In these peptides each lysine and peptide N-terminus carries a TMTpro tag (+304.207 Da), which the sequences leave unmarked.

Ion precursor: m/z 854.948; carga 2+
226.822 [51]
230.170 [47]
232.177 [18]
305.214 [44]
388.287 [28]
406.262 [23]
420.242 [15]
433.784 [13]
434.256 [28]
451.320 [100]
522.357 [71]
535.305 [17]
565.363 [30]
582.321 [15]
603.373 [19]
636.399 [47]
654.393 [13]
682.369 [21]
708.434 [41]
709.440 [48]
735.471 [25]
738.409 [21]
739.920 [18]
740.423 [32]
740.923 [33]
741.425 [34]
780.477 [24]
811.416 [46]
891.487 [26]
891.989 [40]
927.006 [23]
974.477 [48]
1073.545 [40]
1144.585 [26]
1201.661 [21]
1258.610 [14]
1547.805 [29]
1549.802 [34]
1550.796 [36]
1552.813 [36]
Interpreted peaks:
y1: 451.32
tag ion: 305.21
b1: 420.24
First choice: DGVEMGMAYK
Conf.: tentative
Measured neutral mass: 1707.881 Da
Probably co-isolated: TEFEYVANK/2 at m/z 854.97, with b2 535.31, y2 565.36, y3 636.40, b3 682.37, y4 735.47, b4 811.42, b5 974.48, b6 1073.55, b7 1144.59

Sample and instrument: Species of origin: Bdellovibrio bacteriovorus HD100. Peptides were generated by digestion with trypsin. Note that the instrument was Orbitrap Fusion Lumos.